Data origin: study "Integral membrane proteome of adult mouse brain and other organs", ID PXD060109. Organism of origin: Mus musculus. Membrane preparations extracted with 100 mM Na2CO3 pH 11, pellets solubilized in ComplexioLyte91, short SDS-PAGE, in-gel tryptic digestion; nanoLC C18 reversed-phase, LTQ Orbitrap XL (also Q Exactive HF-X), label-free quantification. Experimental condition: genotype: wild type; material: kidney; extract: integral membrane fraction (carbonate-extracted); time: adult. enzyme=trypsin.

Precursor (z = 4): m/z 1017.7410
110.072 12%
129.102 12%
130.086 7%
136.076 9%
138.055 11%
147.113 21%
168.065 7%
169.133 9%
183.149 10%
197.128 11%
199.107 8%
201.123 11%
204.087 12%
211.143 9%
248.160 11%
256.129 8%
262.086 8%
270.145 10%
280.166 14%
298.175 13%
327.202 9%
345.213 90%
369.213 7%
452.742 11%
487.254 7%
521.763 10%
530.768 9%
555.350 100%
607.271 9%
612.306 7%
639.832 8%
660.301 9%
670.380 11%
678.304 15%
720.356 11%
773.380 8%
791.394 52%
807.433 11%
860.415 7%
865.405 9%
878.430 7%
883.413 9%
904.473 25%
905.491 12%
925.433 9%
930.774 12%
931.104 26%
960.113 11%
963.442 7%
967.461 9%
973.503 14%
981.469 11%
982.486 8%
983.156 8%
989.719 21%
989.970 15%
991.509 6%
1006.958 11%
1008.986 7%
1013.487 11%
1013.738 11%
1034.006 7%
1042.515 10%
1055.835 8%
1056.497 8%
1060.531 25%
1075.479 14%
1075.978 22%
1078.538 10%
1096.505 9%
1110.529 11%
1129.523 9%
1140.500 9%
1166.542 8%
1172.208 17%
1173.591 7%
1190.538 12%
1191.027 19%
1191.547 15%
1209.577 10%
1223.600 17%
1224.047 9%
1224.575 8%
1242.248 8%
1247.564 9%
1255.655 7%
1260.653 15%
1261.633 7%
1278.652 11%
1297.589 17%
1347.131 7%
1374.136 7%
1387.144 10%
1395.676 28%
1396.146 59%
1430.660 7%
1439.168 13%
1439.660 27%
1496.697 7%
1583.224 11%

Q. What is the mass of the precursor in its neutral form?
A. Result 4066.935 Da; calc: (m/z − 1.00728) × 4.

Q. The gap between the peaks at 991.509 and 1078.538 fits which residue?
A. Here the gap is 87.029, a match for serine (S) with its residue mass of 87.032.

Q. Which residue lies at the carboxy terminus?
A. K, lysine.

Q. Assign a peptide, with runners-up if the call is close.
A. IPGTSTYAISSLSPVTLTEHSC[+57.0215]PC[+57.0215]GEVLEC[+71.0371]HDPLPTK
Estimated confidence: 0.90

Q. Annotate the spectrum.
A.
110.07 Imm-H
129.10 y1-H2O
130.09 y1-NH3
136.08 Imm-Y
147.11 y1
169.13 internal PV-CO
183.15 a2
197.13 internal PV
199.11 internal PT
201.12 internal IS
211.14 b2
248.16 y2
256.13 internal PGT
280.17 internal LSP-H2O
298.18 internal LSP
327.20 y3-H2O
345.21 y3
369.21 b4
555.35 y5
607.27 internal PGTSTY
612.31 y10++
670.38 y6
720.36 b7
773.38 b8-H2O
791.39 b8
807.43 y7
865.41 y22+++
883.41 y15++
904.47 b9
930.77 y24+++
931.10 y24+++ isotope
963.44 y16++
973.50 b10-H2O
981.47 y8
991.51 b10
1006.96 y17++
1013.49 precursor-NH3++++
1013.74 precursor-NH3++++ isotope
1060.53 b11-H2O
1075.48 y18++
1075.98 y18++ isotope
1078.54 b11
1110.53 y9
1190.54 y20++
1223.60 y10
1260.65 b13-H2O
1278.65 b13
1297.59 y22++
1347.13 y23++
1387.14 y24-NH3++
1395.68 y24++
1430.66 y25-NH3++
1439.17 y25++
1439.66 y25++ isotope

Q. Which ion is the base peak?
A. m/z 555.350 is assigned as y5, that is, the last 5 residues (PLPTK), charge 1+.

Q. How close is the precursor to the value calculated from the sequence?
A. The deviation from the calculated m/z of 1017.7404 is +0.6 ppm.